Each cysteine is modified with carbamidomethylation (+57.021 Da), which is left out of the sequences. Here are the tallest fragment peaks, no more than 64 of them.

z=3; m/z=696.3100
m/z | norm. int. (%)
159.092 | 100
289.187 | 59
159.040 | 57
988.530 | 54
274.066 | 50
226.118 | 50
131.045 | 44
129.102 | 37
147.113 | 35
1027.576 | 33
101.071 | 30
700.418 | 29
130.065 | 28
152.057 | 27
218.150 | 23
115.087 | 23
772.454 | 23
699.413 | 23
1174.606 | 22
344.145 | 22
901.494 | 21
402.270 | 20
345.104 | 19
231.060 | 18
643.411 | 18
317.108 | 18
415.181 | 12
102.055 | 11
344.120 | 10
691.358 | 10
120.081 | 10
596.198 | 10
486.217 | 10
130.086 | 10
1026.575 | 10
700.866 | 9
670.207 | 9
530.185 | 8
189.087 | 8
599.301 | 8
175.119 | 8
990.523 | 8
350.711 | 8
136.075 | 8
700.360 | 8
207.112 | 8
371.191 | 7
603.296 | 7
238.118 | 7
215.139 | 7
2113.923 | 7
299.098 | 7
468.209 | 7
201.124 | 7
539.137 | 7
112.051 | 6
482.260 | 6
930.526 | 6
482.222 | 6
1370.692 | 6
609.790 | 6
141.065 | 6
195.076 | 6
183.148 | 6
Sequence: [+43.0058]-DDANNDPQWSEEQLIAAK 90%
Monoisotopic mass: 2085.9239 Da | Precursor error: -7.5 ppm | Share of listed intensity explained: 64% | Order not fixed by the main ion series: N4-D6, P7-Q8, Q13-L14
Interpreted peaks: 147.113 (y1), 218.150 (y2), 289.187 (y3), 402.270 (y4), 643.411 (y6), 772.454 (y7), 901.494 (y8), 988.530 (y9), 1174.606 (y10), 700.360 (y12^2), 159.040 (b1), 274.066 (b2), 345.104 (b3), 129.102 (y1-H2O), 130.086 (y1-NH3), 201.124 (y2-NH3), 691.358 (y12-H2O^2), 670.207 (b6-H2O), 131.045 (a1), 317.108 (a3), 226.118 (internal PQ), 344.120 (internal NND), 371.191 (internal EQL), 101.071 (immonium Q), 102.055 (immonium E), 159.092 (immonium W), 700.866 (y12^2 M+1)

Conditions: The origin of the sample is Homo sapiens. Sample conditions: method: Q Exactive. The sample was digested using trypsin. The peptide ions were fragmented by HCD.